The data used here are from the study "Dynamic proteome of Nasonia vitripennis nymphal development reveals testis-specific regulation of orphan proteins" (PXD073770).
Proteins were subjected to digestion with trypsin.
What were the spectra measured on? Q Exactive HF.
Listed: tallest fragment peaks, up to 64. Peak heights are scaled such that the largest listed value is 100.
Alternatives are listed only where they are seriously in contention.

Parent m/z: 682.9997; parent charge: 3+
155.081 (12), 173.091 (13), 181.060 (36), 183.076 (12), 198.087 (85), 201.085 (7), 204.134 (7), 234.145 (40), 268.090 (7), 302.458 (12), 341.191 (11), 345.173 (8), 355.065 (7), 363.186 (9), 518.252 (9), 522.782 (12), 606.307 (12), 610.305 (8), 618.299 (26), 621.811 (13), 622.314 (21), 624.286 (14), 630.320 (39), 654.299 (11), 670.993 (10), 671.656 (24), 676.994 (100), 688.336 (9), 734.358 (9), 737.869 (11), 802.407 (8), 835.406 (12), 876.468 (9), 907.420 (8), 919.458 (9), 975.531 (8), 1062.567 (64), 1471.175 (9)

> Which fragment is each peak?
234.145 -> y2 | 363.186 -> y3 | 606.307 -> y5 | 734.358 -> y6 | 835.406 -> y7 | 518.252 -> y9++ | 624.286 -> y11++ | 688.336 -> y12++ | 737.869 -> y13++ | 201.085 -> b2 | 907.420 -> b16++ | 345.173 -> y3-H2O | 183.076 -> b2-H2O | 654.299 -> b6-H2O | 173.091 -> a2 | 676.994 -> p-H2O+++

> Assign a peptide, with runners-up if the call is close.
EAEDKVKPDAETQKDESK - secure, 99%

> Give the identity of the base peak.
Identity of m/z 676.994: p-H2O+++ - the whole peptide after loss of water.

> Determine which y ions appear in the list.
y2, y3, y5, y6, y7, y9, y11, y12 and y13.

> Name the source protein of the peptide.
Enolase-phosphatase E1 (A0A7M7Q3N3), residues 555 to 572.